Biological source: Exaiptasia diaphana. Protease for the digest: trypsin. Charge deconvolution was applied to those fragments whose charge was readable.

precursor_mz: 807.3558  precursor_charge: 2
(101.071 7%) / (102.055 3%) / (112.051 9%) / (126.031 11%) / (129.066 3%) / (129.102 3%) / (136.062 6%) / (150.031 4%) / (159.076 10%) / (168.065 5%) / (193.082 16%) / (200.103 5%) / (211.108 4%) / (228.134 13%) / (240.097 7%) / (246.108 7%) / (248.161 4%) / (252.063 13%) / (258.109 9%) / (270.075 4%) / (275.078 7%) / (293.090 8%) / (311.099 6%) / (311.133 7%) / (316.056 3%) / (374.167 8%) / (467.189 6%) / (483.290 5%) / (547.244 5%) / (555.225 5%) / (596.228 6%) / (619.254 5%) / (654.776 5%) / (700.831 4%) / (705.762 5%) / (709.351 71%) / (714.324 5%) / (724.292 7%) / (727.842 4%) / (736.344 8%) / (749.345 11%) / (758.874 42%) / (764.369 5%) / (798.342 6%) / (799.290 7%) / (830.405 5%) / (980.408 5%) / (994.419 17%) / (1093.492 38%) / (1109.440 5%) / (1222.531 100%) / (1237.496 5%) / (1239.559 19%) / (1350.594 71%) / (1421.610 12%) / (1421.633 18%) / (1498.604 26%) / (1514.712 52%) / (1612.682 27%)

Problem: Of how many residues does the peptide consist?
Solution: The peptide is 15 residues long.

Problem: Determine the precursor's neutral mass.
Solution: 1612.697 Da, the result of (m/z minus 1.00728) times 2.

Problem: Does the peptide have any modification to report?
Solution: None to report.

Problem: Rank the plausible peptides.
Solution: INNDAVHDDVEQASS
Chance of being right: 99%

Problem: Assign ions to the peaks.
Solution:
* 101.071 = Imm-Q
* 102.055 = Imm-E
* 193.082 = y2+
* 211.108 = b2-NH3+
* 228.134 = b2+
* 246.108 = y3-H2O+
* 374.167 = y4-H2O+
* 467.189 = int(VHDD)
* 547.244 = b10++
* 764.369 = b7+
* 994.419 = b9+
* 1093.492 = b10+
* 1222.531 = b11+
* 1350.594 = b12+
* 1421.633 = b13+

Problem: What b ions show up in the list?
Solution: b2, b7, b9, b10, b11, b12 and b13.

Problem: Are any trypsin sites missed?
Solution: Count: 0.

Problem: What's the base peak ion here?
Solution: Identity of m/z 1222.531: b11+ - the first 11 residues (INNDAVHDDVE), charge 1+.

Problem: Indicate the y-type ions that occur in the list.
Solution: y2.